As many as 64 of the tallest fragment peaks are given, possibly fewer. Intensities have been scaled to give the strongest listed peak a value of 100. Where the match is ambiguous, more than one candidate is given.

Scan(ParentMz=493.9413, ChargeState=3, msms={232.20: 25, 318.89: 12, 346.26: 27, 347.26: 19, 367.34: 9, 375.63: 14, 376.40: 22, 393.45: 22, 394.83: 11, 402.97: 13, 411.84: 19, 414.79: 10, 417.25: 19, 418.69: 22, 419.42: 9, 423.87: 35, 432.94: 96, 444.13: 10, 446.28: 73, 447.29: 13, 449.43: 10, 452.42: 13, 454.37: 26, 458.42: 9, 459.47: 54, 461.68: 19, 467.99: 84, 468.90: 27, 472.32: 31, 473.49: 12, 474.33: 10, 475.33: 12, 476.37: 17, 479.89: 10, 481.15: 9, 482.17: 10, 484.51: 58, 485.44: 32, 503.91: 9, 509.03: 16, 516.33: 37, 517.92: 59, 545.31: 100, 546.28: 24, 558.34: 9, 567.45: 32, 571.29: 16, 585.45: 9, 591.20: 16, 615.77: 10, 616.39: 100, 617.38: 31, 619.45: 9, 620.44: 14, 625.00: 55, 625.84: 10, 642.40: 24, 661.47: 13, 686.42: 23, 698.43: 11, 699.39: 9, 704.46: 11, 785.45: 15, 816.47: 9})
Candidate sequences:
1. HKAPVMSIAVVDGR, 0.99
Mods: none; Molecular formula: C64H110N20O18S; Calculated mass: 1478.8028 Da; Mass error: -0.5 ppm; Backbone bonds with an ion: 7 of 13; Neutral mass: 1478.802 Da; Residues the ladder does not order: H1-M6, G13-R14
Annotated peaks: y5 at 545.31 | y6 at 616.39 | b8++ at 432.94 | y4 at 446.28 | b10++ at 517.92 | b12++ at 625.00 | b9-H2O++ at 459.47 | b11++ at 567.45 | y6 isotope at 617.38 | y2 at 232.20 | y5 isotope at 546.28 | b7++ at 376.40 | b4-NH3 or b12+++ at 417.25 | y4 isotope at 447.29 | y8 at 816.47

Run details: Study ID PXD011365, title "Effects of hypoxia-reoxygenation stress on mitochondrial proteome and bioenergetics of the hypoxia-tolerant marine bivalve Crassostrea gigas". The sample material stems from Magallana gigas. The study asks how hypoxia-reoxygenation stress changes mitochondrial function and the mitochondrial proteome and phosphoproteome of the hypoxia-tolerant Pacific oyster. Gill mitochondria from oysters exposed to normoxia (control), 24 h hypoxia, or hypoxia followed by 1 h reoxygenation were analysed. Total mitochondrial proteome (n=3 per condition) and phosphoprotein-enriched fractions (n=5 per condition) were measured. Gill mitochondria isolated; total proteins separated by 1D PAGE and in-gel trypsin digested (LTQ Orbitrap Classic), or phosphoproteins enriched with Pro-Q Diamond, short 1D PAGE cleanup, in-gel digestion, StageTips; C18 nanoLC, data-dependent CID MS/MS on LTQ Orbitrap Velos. Recorded for this sample: material: gill mitochondria; extract: phosphoprotein-enriched mitochondrial proteins. Proteins were subjected to digestion with trypsin. Expect fragment mass errors of up to 0.5 m/z.